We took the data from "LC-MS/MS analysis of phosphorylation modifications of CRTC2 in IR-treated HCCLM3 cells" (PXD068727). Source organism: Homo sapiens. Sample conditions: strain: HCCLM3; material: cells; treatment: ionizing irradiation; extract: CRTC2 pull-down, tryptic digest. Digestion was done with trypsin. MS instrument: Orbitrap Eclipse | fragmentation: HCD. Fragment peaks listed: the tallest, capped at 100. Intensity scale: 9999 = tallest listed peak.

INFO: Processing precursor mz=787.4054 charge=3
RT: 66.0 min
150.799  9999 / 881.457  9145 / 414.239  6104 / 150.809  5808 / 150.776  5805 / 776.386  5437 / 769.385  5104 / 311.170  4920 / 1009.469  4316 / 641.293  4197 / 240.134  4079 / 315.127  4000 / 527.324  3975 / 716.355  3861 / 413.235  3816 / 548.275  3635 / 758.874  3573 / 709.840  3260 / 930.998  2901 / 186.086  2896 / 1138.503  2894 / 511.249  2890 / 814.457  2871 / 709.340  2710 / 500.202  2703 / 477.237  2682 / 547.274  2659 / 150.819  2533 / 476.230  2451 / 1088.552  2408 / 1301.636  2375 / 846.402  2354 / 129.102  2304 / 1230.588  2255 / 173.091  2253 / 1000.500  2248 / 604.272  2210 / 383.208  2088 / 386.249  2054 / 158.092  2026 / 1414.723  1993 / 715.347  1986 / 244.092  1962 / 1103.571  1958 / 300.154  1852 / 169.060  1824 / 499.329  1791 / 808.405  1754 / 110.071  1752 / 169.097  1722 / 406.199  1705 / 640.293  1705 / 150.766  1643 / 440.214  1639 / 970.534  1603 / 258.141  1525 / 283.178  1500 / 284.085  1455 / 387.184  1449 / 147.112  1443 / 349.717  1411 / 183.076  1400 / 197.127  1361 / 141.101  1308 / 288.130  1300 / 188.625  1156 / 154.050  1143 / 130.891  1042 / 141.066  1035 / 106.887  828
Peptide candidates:
1. NADQAVPLHLAC(cam)QQGHFQVVK	99%
Modified residues: carbamidomethylation on C12; Formula: C103H162N32O30S; Calculated monoisotopic mass: 2359.1855 Da; Precursor error: +3.7 ppm; Matched intensity: 26%; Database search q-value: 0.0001; Neutral mass: 2359.194 Da; Stretches of unproven order: N1-A2, D3-A5, P7-L8, C12-Q13, G15-V20
Marked peaks: 110.071 H immonium, 129.102 y1-H2O, 147.112 y1, 158.092 a2, 169.060 b2-NH3, 186.086 b2, 284.085 b3-NH3, 315.127 internal ADQ, 500.202 b5, 709.840 b13(2+), 776.386 y13(2+), 814.457 y7, 881.457 y15(2+), 930.998 y16(2+), 1230.588 y10, 1301.636 y11, 1414.723 y12